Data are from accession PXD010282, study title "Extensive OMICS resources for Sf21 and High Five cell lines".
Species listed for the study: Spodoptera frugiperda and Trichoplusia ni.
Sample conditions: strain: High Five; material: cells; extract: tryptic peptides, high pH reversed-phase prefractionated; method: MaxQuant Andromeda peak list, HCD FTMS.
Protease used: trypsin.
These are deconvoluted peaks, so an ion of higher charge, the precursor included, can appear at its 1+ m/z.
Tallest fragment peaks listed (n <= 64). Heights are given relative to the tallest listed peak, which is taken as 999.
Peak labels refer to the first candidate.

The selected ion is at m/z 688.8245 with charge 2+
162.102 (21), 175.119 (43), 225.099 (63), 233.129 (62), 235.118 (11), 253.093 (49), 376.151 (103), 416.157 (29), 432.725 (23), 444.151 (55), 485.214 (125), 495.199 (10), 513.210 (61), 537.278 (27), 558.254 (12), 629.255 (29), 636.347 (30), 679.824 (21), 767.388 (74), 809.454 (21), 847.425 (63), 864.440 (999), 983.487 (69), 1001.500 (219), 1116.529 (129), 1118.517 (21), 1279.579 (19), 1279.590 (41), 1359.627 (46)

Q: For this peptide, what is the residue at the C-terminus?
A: Residue: arginine (R).

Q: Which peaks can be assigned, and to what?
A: [(175.119, "y1"), (225.099, "int(DH-CO)"), (233.129, "a2"), (235.118, "int(HP)"), (253.093, "int(DH)"), (376.151, "b3"), (416.157, "int(YDH)"), (432.725, "y7++"), (485.214, "a4"), (495.199, "b4-H2O"), (513.210, "b4"), (537.278, "y4"), (636.347, "y5"), (679.824, "precursor-H2O++"), (767.388, "y6"), (864.440, "y7"), (1001.500, "y8"), (1116.529, "y9"), (1279.590, "y10")]

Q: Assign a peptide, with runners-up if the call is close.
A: PYDHPMVQAYR, probability 0.99

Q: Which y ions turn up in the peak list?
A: y1, y4, y5, y6, y7, y8, y9 and y10.